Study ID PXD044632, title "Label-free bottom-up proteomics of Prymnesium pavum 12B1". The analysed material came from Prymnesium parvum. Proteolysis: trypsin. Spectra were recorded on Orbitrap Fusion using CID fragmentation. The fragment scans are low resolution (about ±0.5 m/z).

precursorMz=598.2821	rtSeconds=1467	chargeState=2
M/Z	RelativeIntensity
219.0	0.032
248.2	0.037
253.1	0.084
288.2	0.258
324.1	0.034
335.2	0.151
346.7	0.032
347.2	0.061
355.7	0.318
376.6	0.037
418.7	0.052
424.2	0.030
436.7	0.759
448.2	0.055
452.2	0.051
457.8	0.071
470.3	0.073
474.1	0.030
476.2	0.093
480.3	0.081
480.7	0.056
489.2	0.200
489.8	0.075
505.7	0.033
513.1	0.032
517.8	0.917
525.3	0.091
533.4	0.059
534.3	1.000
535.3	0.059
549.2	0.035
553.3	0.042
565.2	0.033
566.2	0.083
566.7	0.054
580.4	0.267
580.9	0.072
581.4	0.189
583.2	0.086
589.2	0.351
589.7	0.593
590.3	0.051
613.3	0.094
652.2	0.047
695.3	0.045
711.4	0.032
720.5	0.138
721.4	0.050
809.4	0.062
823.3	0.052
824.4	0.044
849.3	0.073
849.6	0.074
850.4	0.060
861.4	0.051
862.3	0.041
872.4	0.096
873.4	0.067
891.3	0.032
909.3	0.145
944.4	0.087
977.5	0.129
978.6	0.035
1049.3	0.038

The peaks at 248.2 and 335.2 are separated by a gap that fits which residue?
That is a gap of 87.0, so it matches serine (S) (residue mass 87.0).

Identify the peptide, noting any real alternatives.
1) SMQEGNTLSTK (prob. 0.99)

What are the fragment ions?
248.2 → y2
335.2 → y3
720.5 → y7
977.5 → y9
489.2 → y9(2+)
219.0 → b2
347.2 → b3
476.2 → b4
861.4 → b8
480.3 → y9-H2O(2+)
589.7 → parent-H2O(2+)
721.4 → y7+i
978.6 → y9+i

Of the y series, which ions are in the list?
y2, y3, y7 and y9.

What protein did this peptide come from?
Guanylate cyclase domain-containing protein (AB1Y20_013451, A0AB34IFW4), residues 1312 to 1322.